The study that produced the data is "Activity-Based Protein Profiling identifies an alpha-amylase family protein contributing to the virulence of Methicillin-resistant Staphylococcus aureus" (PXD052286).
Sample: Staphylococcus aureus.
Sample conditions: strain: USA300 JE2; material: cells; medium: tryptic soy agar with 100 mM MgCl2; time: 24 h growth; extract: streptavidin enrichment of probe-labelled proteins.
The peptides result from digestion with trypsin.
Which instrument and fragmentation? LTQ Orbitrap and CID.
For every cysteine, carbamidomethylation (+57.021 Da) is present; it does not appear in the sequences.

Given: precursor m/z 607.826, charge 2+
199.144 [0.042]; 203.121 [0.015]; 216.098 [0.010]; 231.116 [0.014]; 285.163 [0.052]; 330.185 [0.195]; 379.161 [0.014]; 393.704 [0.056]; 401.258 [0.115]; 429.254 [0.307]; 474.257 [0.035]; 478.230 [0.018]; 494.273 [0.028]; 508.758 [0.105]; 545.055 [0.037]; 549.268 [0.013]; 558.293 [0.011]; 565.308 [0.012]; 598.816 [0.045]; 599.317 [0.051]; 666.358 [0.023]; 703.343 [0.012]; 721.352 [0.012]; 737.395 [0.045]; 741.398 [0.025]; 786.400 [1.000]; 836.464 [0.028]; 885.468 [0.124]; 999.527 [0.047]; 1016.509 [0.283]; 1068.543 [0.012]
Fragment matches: y4 474.257, y7 786.400, y7^2+ 393.704, y8 885.468, y9 1016.509, y9^2+ 508.758, y10^2+ 558.293, b2 199.144, b3 330.185, b4 429.254, b7 741.398, b10 1068.543, a4 401.258, precursor-H2O^2+ 598.816, precursor-NH3^2+ 599.317, internal VM-CO 203.121, internal NT 216.098, internal VM 231.116
First choice: VVMVPNTPTEK
Confidence: secure, 99%
Calculated monoisotopic mass: 1213.6377 Da; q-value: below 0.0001; Neutral mass: 1213.637 Da; Residues whose order the peaks leave open: P5-T7, P8-E10